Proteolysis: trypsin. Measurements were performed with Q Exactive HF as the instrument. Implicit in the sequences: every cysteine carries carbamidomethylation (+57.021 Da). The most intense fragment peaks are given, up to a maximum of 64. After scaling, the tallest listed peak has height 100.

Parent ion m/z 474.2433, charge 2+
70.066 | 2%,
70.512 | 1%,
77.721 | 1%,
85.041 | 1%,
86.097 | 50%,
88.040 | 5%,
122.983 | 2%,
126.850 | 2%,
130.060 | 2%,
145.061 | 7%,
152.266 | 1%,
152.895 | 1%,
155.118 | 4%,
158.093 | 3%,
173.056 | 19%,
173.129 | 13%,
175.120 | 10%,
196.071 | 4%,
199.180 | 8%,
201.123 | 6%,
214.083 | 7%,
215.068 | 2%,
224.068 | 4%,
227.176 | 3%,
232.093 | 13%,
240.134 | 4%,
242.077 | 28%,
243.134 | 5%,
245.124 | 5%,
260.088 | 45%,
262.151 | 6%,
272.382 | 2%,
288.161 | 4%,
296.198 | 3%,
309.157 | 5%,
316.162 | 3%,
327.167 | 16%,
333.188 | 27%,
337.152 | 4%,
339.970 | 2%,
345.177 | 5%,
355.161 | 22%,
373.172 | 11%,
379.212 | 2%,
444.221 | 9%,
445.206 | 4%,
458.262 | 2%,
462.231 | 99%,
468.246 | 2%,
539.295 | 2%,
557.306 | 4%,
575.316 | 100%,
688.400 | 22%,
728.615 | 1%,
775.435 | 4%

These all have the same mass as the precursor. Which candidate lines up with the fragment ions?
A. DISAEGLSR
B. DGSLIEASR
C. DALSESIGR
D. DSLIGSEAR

Candidate B: DGSLIEASR.

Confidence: confident
Assignments:
- L/I immonium, 86.097
- a1, 88.040
- a2, 145.061
- y1-NH3, 158.093
- b2, 173.056
- SL-CO internal, 173.129
- y1, 175.120
- LI-CO internal, 199.180
- SL internal, 201.123
- LI internal, 227.176
- a3, 232.093
- b3-H2O, 242.077
- IE internal, 243.134
- y2-NH3, 245.124
- b3, 260.088
- y2, 262.151
- y5(2+), 288.161
- y3-NH3, 316.162
- y3, 333.188
- a4, 345.177
- b4-H2O, 355.161
- b4, 373.172
- y7-H2O(2+), 379.212
- y4-H2O, 444.221
- y4-NH3, 445.206
- y4, 462.231
- b5-H2O, 468.246
- y5-H2O, 557.306
- y5, 575.316
- y6, 688.400
- y7, 775.435